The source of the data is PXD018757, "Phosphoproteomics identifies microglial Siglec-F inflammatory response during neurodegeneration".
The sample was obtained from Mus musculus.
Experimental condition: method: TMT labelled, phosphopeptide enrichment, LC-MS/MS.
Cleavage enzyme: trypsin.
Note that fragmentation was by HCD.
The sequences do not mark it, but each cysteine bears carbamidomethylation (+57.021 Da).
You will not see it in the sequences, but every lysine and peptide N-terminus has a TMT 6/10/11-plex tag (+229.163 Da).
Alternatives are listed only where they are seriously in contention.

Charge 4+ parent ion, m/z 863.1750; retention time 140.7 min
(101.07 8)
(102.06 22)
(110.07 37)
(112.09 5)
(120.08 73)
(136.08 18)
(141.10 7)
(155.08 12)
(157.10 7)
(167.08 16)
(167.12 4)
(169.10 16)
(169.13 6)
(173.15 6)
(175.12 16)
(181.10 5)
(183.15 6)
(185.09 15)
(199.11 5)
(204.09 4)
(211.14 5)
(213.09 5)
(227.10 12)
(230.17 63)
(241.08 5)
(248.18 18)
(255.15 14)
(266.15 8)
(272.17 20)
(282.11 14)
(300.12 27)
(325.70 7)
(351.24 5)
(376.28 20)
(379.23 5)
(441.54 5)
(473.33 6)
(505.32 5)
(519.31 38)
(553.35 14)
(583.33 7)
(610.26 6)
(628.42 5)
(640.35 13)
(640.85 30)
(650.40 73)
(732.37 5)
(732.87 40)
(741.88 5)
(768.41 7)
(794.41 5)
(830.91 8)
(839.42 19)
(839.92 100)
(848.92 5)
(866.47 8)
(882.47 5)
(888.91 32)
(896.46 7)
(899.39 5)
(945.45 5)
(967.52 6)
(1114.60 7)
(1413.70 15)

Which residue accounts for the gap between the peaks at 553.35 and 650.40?
The gap equals 97.05 and corresponds to proline (P), which has a residue mass of 97.05.

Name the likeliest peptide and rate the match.
KTSFDQDS(+79.97)DVDIFPSDFTSEPPALPR [high]

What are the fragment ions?
175.12 is y1, 272.17 is y2, 553.35 is y5, 650.40 is y6, 325.70 is y6++, 866.47 is y8, 967.52 is y9, 1114.60 is y10, 1413.70 is y13, 519.31 is b5++, 583.33 is b6++, 640.85 is b7++, 888.91 is b11++, 945.45 is b12++, 255.15 is y2-NH3, 732.87 is b9-H3PO4++, 839.92 is b11-H3PO4++, 896.46 is b12-H3PO4++, 141.10 is int PA-CO, 157.10 is int PS-CO, 167.08 is int PS-H2O, 169.10 is int PA, 183.15 is int LP-CO, 185.09 is int PS, 199.11 is int EP-CO, 211.14 is int LP, 227.10 is int EP, 266.15 is int PPA, 282.11 is int PSD-H2O, 300.12 is int PSD, 379.23 is int PPAL, 101.07 is imm(Q), 102.06 is imm(E), 112.09 is imm(R-NH3), 120.08 is imm(F), 230.17 is whole tag

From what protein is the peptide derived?
DNA topoisomerase 2-beta (Top2b, Q64511), residues 1561 to 1586.